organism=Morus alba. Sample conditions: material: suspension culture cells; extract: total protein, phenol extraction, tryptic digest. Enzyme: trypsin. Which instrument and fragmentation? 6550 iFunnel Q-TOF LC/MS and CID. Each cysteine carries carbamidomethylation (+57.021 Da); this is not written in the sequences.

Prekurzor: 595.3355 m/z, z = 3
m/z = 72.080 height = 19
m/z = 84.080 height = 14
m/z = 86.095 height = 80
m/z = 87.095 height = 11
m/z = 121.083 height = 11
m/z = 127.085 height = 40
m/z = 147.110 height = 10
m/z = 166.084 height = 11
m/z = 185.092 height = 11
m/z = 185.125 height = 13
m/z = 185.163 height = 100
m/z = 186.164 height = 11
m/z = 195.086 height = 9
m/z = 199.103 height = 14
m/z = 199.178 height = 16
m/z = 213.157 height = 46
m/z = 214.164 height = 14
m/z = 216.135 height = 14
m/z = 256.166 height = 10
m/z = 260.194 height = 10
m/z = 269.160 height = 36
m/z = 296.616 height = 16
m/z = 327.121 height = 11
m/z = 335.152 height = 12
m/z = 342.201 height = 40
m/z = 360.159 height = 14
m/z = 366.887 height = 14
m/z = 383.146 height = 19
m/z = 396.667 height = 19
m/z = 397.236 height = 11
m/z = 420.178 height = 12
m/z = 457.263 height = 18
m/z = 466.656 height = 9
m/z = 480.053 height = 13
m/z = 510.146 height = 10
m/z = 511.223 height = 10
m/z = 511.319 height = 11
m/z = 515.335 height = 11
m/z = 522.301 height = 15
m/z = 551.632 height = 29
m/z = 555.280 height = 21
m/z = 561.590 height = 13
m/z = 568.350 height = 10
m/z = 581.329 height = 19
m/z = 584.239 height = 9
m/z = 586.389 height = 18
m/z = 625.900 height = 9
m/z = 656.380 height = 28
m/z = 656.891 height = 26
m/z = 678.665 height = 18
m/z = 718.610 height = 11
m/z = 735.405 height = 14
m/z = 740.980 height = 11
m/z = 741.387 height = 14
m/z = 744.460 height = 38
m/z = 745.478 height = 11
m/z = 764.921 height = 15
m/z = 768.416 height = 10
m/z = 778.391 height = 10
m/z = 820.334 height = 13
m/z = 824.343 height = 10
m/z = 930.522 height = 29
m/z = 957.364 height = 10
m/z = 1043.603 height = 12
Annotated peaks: 147.11 -> y1+ +K; 260.19 -> y2+ +I; 586.39 -> y6+; 744.46 -> y8+ +SA; 930.52 -> y10+ +GE; 1043.60 -> y11+ +L; 522.30 -> y11++; 656.38 -> y13++ +PK(+43.01); 213.16 -> b2+ +LV; 342.20 -> b3+ +E; 741.39 -> b6+ +MPK(+43.01); 555.28 -> b10-H2O++; 185.16 -> a2+; 185.13 -> int. AI; 269.16 -> int. PK(+43.01); 72.08 -> imm. V; 84.08 -> imm. K-NH3; 86.10 -> imm. L/I
Candidates:
  LVEMPK(+43.01)LGESAAIAAIK, probability 45%
  IVEMPK(+43.01)LGESAAIAALK, probability 45%
The I/L forms fit the peaks equally well.
Neutral mass: 1782.985 Da